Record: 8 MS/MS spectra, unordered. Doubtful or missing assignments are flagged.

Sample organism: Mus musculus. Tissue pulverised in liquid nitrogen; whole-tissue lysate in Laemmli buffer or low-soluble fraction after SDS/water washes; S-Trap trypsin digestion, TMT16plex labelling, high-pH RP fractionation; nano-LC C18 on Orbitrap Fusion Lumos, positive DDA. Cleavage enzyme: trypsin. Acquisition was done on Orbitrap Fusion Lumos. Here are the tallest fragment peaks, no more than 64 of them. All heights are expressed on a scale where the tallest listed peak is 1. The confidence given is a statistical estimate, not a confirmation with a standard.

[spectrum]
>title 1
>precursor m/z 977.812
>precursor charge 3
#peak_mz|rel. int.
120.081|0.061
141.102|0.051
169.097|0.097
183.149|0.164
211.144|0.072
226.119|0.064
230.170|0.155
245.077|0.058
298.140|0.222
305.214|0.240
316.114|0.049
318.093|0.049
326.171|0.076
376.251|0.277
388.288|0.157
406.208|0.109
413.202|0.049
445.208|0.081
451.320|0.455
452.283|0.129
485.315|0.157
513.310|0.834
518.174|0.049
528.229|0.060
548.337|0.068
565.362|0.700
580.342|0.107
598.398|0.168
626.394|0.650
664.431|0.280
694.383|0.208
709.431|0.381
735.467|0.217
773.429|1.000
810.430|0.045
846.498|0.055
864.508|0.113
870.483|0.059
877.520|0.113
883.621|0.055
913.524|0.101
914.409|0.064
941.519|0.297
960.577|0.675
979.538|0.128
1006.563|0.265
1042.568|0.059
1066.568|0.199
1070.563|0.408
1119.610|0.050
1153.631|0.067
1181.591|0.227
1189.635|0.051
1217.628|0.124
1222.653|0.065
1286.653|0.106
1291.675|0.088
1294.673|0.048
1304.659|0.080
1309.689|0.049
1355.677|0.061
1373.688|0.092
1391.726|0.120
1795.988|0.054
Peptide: [+304.2071]-AHIM[+15.9949]PAEFSSC[+45.9877]PLN[+0.9840]SDEAVNK[+304.2071], probability 90%
Peaks accounted for:
  773.429 b4
  513.310 b2
  565.362 y2
  626.394 b3
  451.320 y1
  1070.563 b7
  709.431 b4-CH4SO
  941.519 b6
  664.431 y3
  376.251 b1
  1006.563 b7-CH4SO
  305.214 whole tag
  1181.591 y8
  298.140 int. PAE
  735.467 y4
  1066.568 y7
  598.398 a3
  183.149 int. PL-CO
  485.315 a2
  979.538 y6
  1217.628 b8
  1391.726 y10
  877.520 b6-CH4SO
  864.508 y5
  1286.653 b9-H2O
  913.524 a6
  169.097 int. PA
  1373.688 b10-H2O
  445.208 int. PAEF
  1304.659 b9
  326.171 int. PLN[+0.9840]
  211.144 int. PL
  548.337 y2-NH3
  1153.631 b8-CH4SO
  120.081 imm F
  528.229 int. PLN[+0.9840]SD
  1042.568 a7
  870.483 b5
  245.077 int. DE
  846.498 y5-H2O
  1189.635 a8
  141.102 int. PA-CO
  316.114 int. DEA
  318.093 int. N[+0.9840]SD
  413.202 int. PLN[+0.9840]S
  1294.673 y9

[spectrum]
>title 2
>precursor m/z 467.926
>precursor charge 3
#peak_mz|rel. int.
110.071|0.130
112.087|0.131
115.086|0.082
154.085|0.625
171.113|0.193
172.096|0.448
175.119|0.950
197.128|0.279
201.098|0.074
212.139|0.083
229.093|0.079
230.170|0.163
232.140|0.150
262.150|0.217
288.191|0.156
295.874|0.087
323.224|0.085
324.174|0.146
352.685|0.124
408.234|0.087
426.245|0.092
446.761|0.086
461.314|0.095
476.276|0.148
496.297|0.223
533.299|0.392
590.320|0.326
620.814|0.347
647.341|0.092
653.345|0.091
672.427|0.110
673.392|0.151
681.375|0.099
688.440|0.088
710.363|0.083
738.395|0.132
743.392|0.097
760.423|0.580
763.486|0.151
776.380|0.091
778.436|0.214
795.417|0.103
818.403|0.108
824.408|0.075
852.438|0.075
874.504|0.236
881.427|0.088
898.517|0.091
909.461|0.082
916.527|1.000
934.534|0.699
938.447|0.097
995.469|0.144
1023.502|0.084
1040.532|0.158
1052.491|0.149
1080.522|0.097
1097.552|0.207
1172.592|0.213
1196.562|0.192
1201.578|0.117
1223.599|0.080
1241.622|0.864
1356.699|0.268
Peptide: (tmtpro)-GGGGGGGGGAPR(me2)GR, probability 85%
Peaks accounted for:
  175.119 y1
  533.299 b4
  590.320 b5
  496.297 y4-NH3
  1040.532 y13
  232.140 y2
  476.276 b3
  738.395 y8-NH3
  112.087 imm R-NH3
  818.403 b9
  795.417 y9-NH3
  681.375 y7-NH3
  647.341 b6
  1023.502 y13-NH3
  909.461 y11-NH3
  229.093 int. GGGG
  852.438 y10-NH3

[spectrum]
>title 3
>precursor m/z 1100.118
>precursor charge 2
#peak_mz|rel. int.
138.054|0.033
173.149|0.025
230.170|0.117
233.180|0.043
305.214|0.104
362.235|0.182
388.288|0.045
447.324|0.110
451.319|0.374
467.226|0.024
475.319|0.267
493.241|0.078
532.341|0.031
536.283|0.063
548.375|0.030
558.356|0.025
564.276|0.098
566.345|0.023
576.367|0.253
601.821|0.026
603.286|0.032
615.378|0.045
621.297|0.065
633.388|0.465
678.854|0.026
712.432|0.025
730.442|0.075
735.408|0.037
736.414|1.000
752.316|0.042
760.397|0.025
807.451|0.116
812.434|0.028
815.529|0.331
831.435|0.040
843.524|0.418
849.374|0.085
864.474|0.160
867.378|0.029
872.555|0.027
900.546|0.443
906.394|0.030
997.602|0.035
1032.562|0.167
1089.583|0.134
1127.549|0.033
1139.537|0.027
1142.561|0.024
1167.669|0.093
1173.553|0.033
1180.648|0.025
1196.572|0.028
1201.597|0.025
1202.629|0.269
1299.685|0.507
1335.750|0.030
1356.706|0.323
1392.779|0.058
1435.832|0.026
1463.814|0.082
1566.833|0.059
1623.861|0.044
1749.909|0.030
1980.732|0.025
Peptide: (tmtpro)-GLTGPIGPP(ox)GPAGAP(ox)GDK(tmtpro), probability 75%
Peaks accounted for:
  736.414 y4
  1299.685 y11
  633.388 b4
  900.546 b7
  843.524 b6
  451.319 y1
  815.529 a6
  1356.706 y12
  1202.629 y10
  475.319 b2
  576.367 b3
  362.235 b1
  1032.562 y8
  864.474 y6
  1089.583 y9
  807.451 y5
  447.324 a2
  305.214 whole tag
  1167.669 b10
  1463.814 b14
  493.241 int. PP(ox)GPAG
  730.442 b5
  1566.833 y14
  1392.779 b13
  615.378 b4-H2O
  1623.861 y15
  997.602 b8
  548.375 a3
  1335.750 b12
  812.434 y15²⁺
  872.555 a7
  601.821 y10²⁺
  678.854 y12²⁺
  558.356 b3-H2O
  712.432 b5-H2O
  467.226 int. P(ox)GPAGA
  566.345 y2

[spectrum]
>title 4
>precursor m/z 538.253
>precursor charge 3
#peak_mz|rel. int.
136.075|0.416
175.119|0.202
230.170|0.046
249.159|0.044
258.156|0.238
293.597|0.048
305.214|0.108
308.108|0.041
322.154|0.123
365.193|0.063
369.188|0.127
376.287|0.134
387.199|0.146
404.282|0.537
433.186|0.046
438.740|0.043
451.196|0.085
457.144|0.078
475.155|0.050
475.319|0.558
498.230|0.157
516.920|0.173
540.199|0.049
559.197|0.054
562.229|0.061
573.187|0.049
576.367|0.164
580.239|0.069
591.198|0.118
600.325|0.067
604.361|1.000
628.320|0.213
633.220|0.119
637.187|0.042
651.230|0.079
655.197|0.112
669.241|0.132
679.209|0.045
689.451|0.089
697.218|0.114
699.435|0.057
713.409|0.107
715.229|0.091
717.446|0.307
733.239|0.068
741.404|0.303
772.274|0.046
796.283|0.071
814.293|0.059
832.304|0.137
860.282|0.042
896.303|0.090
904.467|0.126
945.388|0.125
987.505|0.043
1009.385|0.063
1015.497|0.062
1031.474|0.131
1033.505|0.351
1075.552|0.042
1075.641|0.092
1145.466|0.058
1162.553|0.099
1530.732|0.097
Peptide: (tmtpro)-VAELYEEEM(ox)R with an aluminium ion in place of three protons (+23.958 Da) (unlocalised), probability 90%
Peaks accounted for:
  604.361 b3
  475.319 b2
  404.282 b1
  136.075 imm Y
  1033.505 b6
  717.446 b4
  258.156 y2-CH4SO
  175.119 y1
  516.920 precursor-CH4SO³⁺
  576.367 a3
  387.199 y3-CH4SO
  832.304 y6-CH4SO
  376.287 a1
  669.241 y5-CH4SO
  945.388 y7-CH4SO
  322.154 y2
  305.214 whole tag
  1162.553 b7
  715.229 y5-H2O
  896.303 y6
  689.451 a4
  451.196 y3
  580.239 y4
  733.239 y5
  1009.385 y7
  1015.497 b6-H2O
  562.229 y4-H2O
  1145.466 y9-CH4SO
  699.435 b4-H2O
  559.197 int. ELYE(al)
  433.186 y3-H2O

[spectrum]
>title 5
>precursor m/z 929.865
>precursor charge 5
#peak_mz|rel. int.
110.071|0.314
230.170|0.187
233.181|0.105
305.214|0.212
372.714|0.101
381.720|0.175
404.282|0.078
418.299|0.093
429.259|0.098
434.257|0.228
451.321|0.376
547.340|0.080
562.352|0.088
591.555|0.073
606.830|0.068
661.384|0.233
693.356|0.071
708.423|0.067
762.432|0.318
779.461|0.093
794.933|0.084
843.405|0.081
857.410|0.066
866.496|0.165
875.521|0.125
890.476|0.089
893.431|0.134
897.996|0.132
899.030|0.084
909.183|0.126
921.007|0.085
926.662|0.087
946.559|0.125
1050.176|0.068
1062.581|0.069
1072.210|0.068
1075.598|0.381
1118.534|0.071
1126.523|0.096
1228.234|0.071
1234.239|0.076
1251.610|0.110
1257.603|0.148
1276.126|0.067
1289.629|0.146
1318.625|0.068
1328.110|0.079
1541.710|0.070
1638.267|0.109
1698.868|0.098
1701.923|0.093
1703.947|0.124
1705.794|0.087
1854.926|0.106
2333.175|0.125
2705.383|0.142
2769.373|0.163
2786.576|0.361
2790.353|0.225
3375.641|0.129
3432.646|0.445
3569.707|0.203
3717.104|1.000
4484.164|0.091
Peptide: (tmtpro)-EINTLAEHGDLELDERGDQEEELDRPVSSPGEAEQK(tmtpro) at M+2, probability 90%
Peaks accounted for:
  1075.598 b7
  451.321 y1
  762.432 b4
  110.071 imm H
  661.384 b3
  434.257 b1
  305.214 whole tag
  381.720 y4-NH3²⁺
  946.559 b6
  875.521 b5
  1854.926 b14
  779.461 y4
  562.352 y2-NH3
  794.933 y12²⁺
  547.340 b2
  1062.581 y7
  606.830 b8²⁺
  708.423 y3
  1276.126 b20-H2O²⁺

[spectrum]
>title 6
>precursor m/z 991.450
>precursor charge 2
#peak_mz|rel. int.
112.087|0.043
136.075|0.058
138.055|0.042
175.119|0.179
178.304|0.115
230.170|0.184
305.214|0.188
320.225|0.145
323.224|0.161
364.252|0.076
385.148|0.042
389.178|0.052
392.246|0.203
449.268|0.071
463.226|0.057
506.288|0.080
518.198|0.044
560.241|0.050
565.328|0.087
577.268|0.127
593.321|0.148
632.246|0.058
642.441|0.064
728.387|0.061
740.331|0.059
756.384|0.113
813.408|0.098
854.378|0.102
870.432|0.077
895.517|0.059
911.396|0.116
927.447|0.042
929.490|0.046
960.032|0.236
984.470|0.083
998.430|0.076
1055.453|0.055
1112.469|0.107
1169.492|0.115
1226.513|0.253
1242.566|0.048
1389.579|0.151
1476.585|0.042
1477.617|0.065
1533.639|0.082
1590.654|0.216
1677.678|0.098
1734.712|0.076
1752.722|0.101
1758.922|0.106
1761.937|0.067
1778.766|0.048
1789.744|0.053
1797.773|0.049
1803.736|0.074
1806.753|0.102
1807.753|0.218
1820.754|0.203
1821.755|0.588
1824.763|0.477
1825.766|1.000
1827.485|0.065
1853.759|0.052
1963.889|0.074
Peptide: (tmtpro)-SGGSYGGGGSGGGYGGGSGSR, probability 99%
Peaks accounted for:
  1226.513 y16
  1590.654 y20
  392.246 b1
  305.214 whole tag
  175.119 y1
  1389.579 y17
  593.321 b4
  577.268 y7
  911.396 y11
  1169.492 y15
  756.384 b5
  1112.469 y14
  854.378 y10
  813.408 b6
  565.328 a4
  984.470 b9
  1533.639 y19
  506.288 b3
  870.432 b7
  364.252 a1
  998.430 y12
  449.268 b2
  728.387 a5
  740.331 y8
  136.075 imm Y
  463.226 y5
  1055.453 y13
  389.178 y4-NH3
  560.241 y7-NH3
  1242.566 b13
  112.087 imm R-NH3
  927.447 b8

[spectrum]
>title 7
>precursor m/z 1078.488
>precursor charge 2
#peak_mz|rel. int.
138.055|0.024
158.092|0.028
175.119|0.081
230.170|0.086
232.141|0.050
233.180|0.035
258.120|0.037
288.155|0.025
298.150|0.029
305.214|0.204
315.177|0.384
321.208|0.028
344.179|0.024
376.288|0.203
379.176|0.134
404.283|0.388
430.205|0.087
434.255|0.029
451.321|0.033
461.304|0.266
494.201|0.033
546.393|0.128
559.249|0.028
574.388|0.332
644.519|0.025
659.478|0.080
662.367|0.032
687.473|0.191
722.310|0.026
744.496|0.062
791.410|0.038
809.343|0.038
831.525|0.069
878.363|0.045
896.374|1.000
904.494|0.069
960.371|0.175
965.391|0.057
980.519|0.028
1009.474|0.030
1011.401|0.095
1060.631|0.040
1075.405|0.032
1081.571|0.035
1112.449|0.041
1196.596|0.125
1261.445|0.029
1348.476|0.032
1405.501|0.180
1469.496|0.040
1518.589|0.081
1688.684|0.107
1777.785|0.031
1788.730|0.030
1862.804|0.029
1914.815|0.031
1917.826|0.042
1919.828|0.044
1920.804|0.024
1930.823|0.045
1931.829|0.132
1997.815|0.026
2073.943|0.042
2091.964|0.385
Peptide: [+304.2071]-VGLIGSC[+45.9877]TN[+0.9840]SSYEDM[+15.9949]GR, probability 90%
Peaks accounted for:
  896.374 y8-CH4SO
  404.283 b1
  315.177 y3-CH4SO
  574.388 b3
  461.304 b2
  305.214 whole tag
  376.288 a1
  687.473 b4
  1405.501 y13-CH4SO
  960.371 y8
  379.176 y3
  546.393 a3
  1196.596 b9
  1688.684 y16-CH4SO
  1011.401 y9-CH4SO
  430.205 y4-CH4SO
  1518.589 y14-CH4SO
  175.119 y1
  659.478 a4
  831.525 b6
  744.496 b5
  232.141 y2
  1112.449 y10-CH4SO
  1469.496 y13
  809.343 y7-CH4SO
  1081.571 b8
  494.201 y4
  1075.405 y9
  1348.476 y12-CH4SO
  1777.785 b14
  1261.445 y11-CH4SO
  980.519 b7
  158.092 y1-NH3
  559.249 y5-CH4SO
  722.310 y6-CH4SO

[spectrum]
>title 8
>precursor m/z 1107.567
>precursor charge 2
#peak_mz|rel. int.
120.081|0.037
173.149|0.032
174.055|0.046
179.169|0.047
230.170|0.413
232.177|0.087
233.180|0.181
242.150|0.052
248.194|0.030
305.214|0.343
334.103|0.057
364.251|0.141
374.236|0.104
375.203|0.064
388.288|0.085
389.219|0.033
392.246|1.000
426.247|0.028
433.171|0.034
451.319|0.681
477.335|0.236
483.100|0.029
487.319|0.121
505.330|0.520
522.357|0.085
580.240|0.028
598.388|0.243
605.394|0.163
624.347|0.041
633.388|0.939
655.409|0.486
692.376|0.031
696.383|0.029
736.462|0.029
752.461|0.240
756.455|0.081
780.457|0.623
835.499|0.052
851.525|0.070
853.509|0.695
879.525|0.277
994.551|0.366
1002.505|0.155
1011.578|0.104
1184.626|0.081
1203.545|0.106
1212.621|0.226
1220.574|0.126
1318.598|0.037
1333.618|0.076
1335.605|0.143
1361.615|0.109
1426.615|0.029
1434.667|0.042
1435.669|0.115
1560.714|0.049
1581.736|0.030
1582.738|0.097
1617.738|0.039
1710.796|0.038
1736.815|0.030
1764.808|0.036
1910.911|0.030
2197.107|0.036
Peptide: [+304.2071]-SIQFVDW[+31.9898]C[+45.9877]PTGFK[+304.2071], probability 40%
Peaks accounted for:
  392.246 b1
  633.388 b3
  853.509 y5
  451.319 y1
  780.457 b4
  505.330 b2
  655.409 y3
  994.551 b6
  305.214 whole tag
  879.525 b5
  598.388 y2
  752.461 a4
  477.335 a2
  1212.621 b7
  605.394 a3
  1002.505 y6
  1335.605 y8
  364.251 a1
  1220.574 y7
  487.319 b2-H2O
  1361.615 b8
  1203.545 y7-NH3
  1184.626 a7
  756.455 y4
  1333.618 a8
  851.525 a5
  375.203 int. QFV
  334.103 int. DW[+31.9898]
  835.499 y5-H2O
  242.150 int. IQ
  1434.667 y9
  120.081 imm F
  433.171 int. VDW[+31.9898]
  389.219 int. IQF
  1581.736 y10
  483.100 int. DW[+31.9898]C[+45.9877]
  580.240 int. FVDW[+31.9898]